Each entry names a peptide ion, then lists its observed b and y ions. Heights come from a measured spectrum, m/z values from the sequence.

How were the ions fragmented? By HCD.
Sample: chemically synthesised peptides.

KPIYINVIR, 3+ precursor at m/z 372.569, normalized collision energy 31
175.119 476 y1
194.139 15 y3++
226.155 125 b2
288.203 554 y2
339.239 249 b3
387.271 395 y3
445.777 8 y7++
501.314 595 y4
502.302 999 b4
614.398 29 y5
615.386 250 b5
729.429 87 b6
777.462 28 y6
828.498 19 b7

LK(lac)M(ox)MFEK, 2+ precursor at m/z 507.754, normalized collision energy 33
147.113 670 y1
276.155 324 y2
314.207 689 b2
423.224 399 y3
451.212 280 y6++
461.243 311 b3
554.264 387 y4
592.283 156 b4
701.300 999 y5
901.416 854 y6

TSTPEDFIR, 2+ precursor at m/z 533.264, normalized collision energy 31
175.119 490 y1
189.087 227 b2
288.203 60 y2
340.174 9 y5++
387.187 10 b4
388.701 697 y6++
435.271 195 y3
439.224 111 y7++
550.298 287 y4
679.341 306 y5
776.394 999 y6
877.441 333 y7
964.473 41 y8

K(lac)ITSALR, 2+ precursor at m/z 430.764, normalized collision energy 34
175.119 301 y1
288.203 20 y2
314.207 25 b2
359.240 23 y3
415.255 24 b3
446.272 133 y4
547.320 999 y5
660.404 269 y6

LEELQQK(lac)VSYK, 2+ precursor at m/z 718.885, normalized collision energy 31
147.113 228 y1
243.134 999 b2
310.176 163 y2
372.177 579 b3
397.208 495 y3
412.729 1 y6++
476.759 27 y7++
485.261 114 b4
496.277 257 y4
533.301 8 y8++
597.822 4 y9++
613.319 36 b5
662.343 16 y10++
696.393 242 y5
741.378 37 b6
824.451 335 y6
941.494 44 b7
952.510 365 y7
1040.562 6 b8
1065.594 297 y8
1127.594 2 b9
1194.636 410 y9
1290.658 2 b10
1323.679 48 y10

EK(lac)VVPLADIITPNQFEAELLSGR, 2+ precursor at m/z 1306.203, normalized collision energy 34
175.119 214 y1
319.172 137 y3
330.166 846 b2
429.234 961 b3
432.257 153 y4
528.303 153 b4
545.341 164 y5
745.420 230 y7
1021.531 101 y9
1360.686 999 y12
1461.733 826 y13
1574.817 379 y14
1687.901 173 y15
1802.928 163 y16
1873.965 121 y17

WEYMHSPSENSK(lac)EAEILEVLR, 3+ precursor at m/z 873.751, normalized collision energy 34
175.119 388 y1
288.203 165 y2
316.129 149 b2
387.271 208 y3
479.193 104 b3
516.314 344 y4
629.398 659 y5
742.482 577 y6
747.292 129 b5
834.324 294 b6
871.525 611 y7
942.562 999 y8
1018.409 51 b8
1071.604 900 y9
1147.451 118 b9
1152.562 83 y19++
1261.494 135 b10
1271.721 196 y10
1348.526 276 b11
1358.753 70 y11
1548.642 43 b12
1785.923 37 y15

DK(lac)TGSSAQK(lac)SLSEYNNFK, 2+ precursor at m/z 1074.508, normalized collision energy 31
147.113 171 y1
294.181 119 y2
316.150 999 b2
408.224 233 y3
417.198 566 b3
474.219 32 b4
522.267 389 y4
561.251 310 b5
624.309 64 b11++
648.284 145 b6
685.330 419 y5
715.352 102 y11++
719.321 244 b7
732.347 135 b13++
814.373 252 y6
847.379 391 b8
866.413 91 y15++
901.405 552 y7
916.937 28 y16++
1001.455 96 b17++
1014.489 321 y8
1047.495 143 b9
1101.521 983 y9
1301.637 488 y10
1429.696 356 y11
1463.686 65 b13
1500.733 207 y12
1587.765 293 y13
1731.818 142 y15
1740.792 36 b15
1832.866 124 y16

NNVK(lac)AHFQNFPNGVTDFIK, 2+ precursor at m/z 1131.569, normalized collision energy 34
147.113 947 y1
229.093 999 b2
260.197 441 y2
328.162 628 b3
407.265 275 y3
522.292 182 y4
528.278 257 b4
599.315 317 b5
623.340 449 y5
736.374 389 b6
779.430 209 y7
883.442 290 b7
990.525 758 y9
1011.501 373 b8
1125.544 282 b9
1137.594 171 y10
1272.612 657 b10
1663.823 157 y14